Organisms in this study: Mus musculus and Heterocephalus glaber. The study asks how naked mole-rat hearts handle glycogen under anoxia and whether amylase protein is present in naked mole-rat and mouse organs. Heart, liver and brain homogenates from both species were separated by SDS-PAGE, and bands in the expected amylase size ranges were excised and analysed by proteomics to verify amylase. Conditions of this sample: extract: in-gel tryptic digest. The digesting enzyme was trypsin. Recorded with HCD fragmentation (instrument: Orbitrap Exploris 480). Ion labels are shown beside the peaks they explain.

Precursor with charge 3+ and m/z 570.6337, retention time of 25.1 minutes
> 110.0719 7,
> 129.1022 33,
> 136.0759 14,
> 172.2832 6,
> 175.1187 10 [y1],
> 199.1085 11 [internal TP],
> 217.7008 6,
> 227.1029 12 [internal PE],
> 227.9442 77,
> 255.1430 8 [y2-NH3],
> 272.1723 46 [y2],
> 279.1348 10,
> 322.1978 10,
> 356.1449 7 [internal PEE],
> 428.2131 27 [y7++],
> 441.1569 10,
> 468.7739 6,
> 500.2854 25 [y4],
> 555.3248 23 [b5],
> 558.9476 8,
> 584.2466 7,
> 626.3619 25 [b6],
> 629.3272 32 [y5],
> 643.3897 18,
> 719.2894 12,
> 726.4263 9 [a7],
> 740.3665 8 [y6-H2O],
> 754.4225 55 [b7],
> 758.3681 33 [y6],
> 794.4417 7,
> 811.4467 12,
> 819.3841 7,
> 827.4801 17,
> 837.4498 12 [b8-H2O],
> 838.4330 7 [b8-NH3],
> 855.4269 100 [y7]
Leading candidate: LVRADAQTPEEVEPR
Confidence in the match: 0.99
Competing matches: none
Formula: C72H120N22O26
Calculated mass: 1708.8744 Da
Precursor error: +2.8 ppm
Explained intensity: 63%
Cleavages seen: 9 of 14
Observed mass: 1708.879 Da